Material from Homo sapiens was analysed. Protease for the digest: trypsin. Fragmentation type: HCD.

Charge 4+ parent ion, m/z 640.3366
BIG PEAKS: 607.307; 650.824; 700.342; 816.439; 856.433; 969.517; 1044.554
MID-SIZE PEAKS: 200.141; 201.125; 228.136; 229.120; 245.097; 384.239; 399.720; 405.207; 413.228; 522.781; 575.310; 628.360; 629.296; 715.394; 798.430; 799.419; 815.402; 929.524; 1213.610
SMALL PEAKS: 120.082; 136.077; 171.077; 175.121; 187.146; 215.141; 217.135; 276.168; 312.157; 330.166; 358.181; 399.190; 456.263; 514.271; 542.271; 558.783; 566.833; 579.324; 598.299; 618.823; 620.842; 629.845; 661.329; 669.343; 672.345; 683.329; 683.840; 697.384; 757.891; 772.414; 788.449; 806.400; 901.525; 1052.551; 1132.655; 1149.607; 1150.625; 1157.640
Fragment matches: 120.08 is imm(F); 175.12 is y1; 187.15 is int. TL-CO; 200.14 is a2; 201.13 is int. LD-CO; 215.14 is int. TL; 228.14 is b2; 229.12 is int. LD; 245.10 is int. PM(+15.99); 276.17 is y2; 312.16 is int. TLD-H2O; 330.17 is int. TLD; 358.18 is int. PM(+15.99)L; 384.24 is b3; 399.72 is b7-H2O^2; 405.21 is y11^3; 413.23 is y3; 456.26 is b8-H2O^2; 514.27 is b9-NH3^2; 522.78 is b9^2; 542.27 is y4; 558.78 is y10^2; 575.31 is y11-CH4SO^2; 579.32 is b10^2; 598.30 is y11-H2O^2; 607.31 is y11^2; 618.82 is y12-CH4SO^2; 620.84 is b11-H2O^2; 628.36 is b5; 629.85 is b11^2; 650.82 is y12^2; 697.38 is b6-H2O; 700.34 is y6; 715.39 is b6; 757.89 is y14^2; 788.45 is a7; 798.43 is b7-H2O; 806.40 is y15-H2O^2; 815.40 is y15^2; 816.44 is b7; 856.43 is y8; 901.53 is a8; 929.52 is b8; 969.52 is y9; 1044.55 is b9; 1052.55 is y10-CH4SO; 1149.61 is y11-CH4SO; 1157.64 is b10; 1213.61 is y11
Possible sequences:
- NLRPFSTLDLTSPM(+15.99)LGVASEHTR 99%
Mods: oxidation on M14
Formula: C110H180N32O36S
Monoisotopic mass: 2557.2959 Da
Mass error: +8.4 ppm
Intensity explained: 87%
Backbone bonds with an ion: 18 of 22
Taxon: Homo sapiens
Observed mass: 2557.317 Da